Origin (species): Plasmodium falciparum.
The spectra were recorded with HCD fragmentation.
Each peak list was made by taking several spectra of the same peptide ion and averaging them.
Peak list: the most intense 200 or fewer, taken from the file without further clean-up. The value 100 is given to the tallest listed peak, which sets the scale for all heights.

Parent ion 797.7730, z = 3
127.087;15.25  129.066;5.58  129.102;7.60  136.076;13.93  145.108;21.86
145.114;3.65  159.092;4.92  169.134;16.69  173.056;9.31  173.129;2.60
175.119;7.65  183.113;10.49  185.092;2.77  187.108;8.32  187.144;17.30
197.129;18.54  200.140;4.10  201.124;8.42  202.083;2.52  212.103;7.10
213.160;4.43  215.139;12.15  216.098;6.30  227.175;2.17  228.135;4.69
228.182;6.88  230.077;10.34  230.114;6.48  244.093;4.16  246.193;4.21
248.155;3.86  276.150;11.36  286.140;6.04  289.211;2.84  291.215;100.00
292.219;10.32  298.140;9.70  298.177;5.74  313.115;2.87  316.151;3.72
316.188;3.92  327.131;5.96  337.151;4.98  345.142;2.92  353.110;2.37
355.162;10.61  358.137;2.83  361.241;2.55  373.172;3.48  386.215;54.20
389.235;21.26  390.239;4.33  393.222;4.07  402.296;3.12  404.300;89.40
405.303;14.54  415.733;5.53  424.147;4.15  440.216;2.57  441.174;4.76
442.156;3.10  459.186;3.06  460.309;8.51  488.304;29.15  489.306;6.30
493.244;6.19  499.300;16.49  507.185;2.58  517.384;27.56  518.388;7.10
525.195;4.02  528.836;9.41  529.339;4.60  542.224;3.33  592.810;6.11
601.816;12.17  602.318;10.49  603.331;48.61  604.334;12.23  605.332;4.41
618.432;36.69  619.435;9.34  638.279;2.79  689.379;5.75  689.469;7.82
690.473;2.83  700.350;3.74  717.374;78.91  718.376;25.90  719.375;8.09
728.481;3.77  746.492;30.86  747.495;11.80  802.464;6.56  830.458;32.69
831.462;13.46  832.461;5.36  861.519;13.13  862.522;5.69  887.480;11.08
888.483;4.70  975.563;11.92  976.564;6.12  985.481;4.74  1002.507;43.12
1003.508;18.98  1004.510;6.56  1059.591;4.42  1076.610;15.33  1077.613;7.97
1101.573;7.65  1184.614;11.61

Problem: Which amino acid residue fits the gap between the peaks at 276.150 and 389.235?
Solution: The gap amounts to 113.085; the matching residue is leucine or isoleucine (L/I) at residue mass 113.084.

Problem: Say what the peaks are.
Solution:
291.215 y1
404.300 y2
517.384 y3
618.432 y4
689.469 y5
746.492 y6
861.519 y7
975.563 y8
1076.610 y9
276.150 b1
389.235 b2
488.304 b3
603.331 b4
717.374 b5
830.458 b6
887.480 b7
1002.507 b8
1101.573 b9
728.481 y6-H2O
1059.591 y9-NH3
700.350 b5-NH3
985.481 b8-NH3
1184.614 b10-H2O
248.155 a1
361.241 a2
460.309 a3
689.379 a5
802.464 a6
129.066 int. GA
173.056 int. GD
173.129 int. VT-CO
183.113 int. VT-H2O
187.144 int. TI-CO
197.129 int. TI-H2O
200.140 int. NI-CO
201.124 int. VT
202.083 int. DN-CO
212.103 int. GAT-H2O
213.160 int. LV
215.139 int. TI
216.098 int. TN
227.175 int. IL
228.135 int. NI
230.077 int. DN
230.114 int. GAT
244.093 int. DGA
286.140 int. IGD
298.140 int. DVT-H2O
298.177 int. TIT-H2O
316.151 int. DVT
316.188 int. TIT
345.142 int. DGAT
358.137 int. NDGA
373.172 int. GDVT
145.108 cleaved tag
292.219 y1+i
390.239 b2+i
405.303 y2+i
489.306 b3+i
518.388 y3+i
604.334 b4+i
605.332 b4+2i
619.435 y4+i
690.473 y5+i
718.376 b5+i
719.375 b5+2i
747.495 y6+i
831.462 b6+i
832.461 b6+2i
862.522 y7+i
888.483 b7+i
976.564 y8+i
1003.508 b8+i
1004.510 b8+2i
1077.613 y9+i

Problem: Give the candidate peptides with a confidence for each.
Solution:
#1 [iTRAQ4plex]-MLVDNIGDVTITNDGATILK[iTRAQ4plex] - 0.99

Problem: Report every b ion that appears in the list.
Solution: b1, b2, b3, b4, b5, b6, b7, b8 and b9.